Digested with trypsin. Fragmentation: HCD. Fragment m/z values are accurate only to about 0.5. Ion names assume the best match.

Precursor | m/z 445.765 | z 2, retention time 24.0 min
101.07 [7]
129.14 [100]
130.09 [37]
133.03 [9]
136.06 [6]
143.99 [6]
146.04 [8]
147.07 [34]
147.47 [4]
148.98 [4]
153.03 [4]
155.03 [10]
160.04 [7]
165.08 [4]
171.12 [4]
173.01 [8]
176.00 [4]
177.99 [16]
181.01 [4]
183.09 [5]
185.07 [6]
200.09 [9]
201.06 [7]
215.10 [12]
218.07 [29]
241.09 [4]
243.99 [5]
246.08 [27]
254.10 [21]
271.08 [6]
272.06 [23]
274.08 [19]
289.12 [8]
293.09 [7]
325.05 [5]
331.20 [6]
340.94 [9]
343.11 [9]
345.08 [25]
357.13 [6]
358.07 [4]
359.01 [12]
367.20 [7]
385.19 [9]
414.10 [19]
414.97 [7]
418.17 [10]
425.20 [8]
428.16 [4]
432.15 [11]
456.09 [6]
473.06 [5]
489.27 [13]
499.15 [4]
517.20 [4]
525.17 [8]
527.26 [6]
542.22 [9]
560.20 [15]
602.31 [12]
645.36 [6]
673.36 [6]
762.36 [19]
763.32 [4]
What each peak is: a1 101.07; y1-H2O 129.14; y1 147.07; y2-H2O 200.09; y2 218.07; b2-H2O 271.08; b2-NH3 272.06; b2 289.12; y3 331.20; b3-NH3 385.19; y4 418.17; b4-NH3 456.09; y5 489.27; b5-H2O 542.22; b5 560.20; y6 602.31; b6 673.36; y7 762.36; y7 M+1 763.32
Peptide call: KC(cam)LASIAK [90%]
Modified residues: carbamidomethylation on C2
Formula: C38H71N11O11S
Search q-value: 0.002
Measured neutral mass: 889.515 Da
Cleavage: one end was not made by the enzyme